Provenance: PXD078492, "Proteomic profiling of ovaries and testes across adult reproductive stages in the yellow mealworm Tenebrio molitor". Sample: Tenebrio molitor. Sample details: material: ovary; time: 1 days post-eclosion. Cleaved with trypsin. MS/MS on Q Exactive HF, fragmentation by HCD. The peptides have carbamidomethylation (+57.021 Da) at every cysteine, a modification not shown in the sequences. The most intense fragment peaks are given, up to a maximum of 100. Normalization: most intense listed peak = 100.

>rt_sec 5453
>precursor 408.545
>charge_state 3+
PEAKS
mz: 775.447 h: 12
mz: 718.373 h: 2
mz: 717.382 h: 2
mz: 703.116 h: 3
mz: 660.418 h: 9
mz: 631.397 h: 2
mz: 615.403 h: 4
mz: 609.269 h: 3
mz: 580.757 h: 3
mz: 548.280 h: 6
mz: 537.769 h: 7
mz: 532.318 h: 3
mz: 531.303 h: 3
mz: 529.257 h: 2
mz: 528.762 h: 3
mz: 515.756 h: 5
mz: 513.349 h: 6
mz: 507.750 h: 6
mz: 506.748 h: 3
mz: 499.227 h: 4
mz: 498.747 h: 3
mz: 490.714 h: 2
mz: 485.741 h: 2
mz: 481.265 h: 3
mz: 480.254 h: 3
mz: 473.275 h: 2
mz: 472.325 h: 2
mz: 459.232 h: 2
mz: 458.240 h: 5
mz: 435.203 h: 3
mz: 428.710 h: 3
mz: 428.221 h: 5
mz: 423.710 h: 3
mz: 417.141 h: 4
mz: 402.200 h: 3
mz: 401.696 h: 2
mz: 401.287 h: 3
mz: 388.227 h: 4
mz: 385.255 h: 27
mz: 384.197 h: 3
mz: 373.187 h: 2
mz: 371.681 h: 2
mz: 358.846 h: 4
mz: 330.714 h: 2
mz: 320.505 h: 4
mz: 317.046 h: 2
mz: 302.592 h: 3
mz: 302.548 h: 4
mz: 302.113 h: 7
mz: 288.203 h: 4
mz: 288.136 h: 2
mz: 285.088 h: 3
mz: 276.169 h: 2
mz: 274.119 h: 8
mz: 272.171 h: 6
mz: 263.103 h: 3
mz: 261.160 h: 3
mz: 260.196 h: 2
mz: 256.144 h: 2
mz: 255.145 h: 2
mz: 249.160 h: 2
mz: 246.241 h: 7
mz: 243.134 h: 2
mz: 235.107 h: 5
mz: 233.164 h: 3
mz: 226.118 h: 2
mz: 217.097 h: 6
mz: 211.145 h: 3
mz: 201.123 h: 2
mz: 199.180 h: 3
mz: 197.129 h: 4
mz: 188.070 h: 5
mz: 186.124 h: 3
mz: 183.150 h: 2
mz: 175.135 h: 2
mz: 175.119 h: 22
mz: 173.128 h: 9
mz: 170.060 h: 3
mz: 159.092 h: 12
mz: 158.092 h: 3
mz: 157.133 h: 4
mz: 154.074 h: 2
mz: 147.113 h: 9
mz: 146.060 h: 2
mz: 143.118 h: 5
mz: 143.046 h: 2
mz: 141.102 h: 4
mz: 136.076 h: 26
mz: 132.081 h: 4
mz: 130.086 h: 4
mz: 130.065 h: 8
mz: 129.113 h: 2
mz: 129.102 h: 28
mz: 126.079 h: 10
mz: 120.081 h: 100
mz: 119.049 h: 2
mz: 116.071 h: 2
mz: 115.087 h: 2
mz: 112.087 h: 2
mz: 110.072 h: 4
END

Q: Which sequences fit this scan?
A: FDWDFKPIR
ID confidence: 99%

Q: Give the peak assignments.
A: 112.09 is imm(R-NH3), 120.08 is imm(F), 129.11 is imm(R), 158.09 is y1-NH3, 159.09 is imm(W), 175.12 is y1, 235.11 is a2, 263.10 is b2, 288.20 is y2, 330.71 is y5(2+), 385.26 is y3, 388.23 is y6(2+), 417.14 is int DWD, 481.27 is y7(2+), 513.35 is y4, 660.42 is y5, 775.45 is y6

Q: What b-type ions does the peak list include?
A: b2.